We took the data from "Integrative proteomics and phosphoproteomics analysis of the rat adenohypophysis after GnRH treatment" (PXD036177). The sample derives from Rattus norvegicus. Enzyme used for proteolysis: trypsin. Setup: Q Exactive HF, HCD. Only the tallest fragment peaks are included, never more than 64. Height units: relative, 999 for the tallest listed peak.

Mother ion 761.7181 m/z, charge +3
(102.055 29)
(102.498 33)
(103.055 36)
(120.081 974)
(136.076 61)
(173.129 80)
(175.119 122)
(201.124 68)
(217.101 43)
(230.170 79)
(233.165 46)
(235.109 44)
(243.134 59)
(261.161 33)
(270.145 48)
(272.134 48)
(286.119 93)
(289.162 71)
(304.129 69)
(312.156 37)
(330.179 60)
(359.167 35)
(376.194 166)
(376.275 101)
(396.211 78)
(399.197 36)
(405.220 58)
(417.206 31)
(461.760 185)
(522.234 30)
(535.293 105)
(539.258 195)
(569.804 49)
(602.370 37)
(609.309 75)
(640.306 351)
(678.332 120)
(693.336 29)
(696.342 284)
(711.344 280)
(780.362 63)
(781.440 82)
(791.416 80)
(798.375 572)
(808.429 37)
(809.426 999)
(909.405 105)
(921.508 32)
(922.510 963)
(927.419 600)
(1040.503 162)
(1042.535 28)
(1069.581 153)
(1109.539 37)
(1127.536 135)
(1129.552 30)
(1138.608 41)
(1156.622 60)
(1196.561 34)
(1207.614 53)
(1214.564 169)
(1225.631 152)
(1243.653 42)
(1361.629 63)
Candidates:
* [+229.1629]-YSESLLFSSLESATYSNR | high
Modified residues: a TMT 6/10/11-plex tag on the N-terminus | Matched intensity: 85% | Bonds covered: 15 of 17 | Source protein: Mitochondrial import receptor subunit TOM34 (Tomm34, Q3KRD5) | Location: 216-233 | Taxon: Rattus norvegicus
Peaks accounted for: immonium E (102.055), immonium F (120.081), immonium Y (136.076), internal SL-CO (173.129), y_1 (175.119), internal SL (201.124), tag ion (230.170), internal LF-CO (233.165), internal FS (235.109), internal LE (243.134), internal LF (261.161), y_2-NH3 (272.134), y_2 (289.162), y_3-NH3 (359.167), y_3 (376.194), y_4-NH3 (522.234), y_4 (539.258), b_3 (609.309), y_5 (640.306), b_4-H2O (678.332), y_6-H2O (693.336), b_4 (696.342), y_6 (711.344), y_7-H2O (780.362), b_5-H2O (791.416), y_7 (798.375), b_5 (809.426), y_8-H2O (909.405), b_6 (922.510), y_8 (927.419), y_9 (1040.503), b_7 (1069.581), y_10 (1127.536), b_8-H2O (1138.608), b_8 (1156.622), y_11-H2O (1196.561), y_11 (1214.564), b_9-H2O (1225.631), b_9 (1243.653), y_12 (1361.629)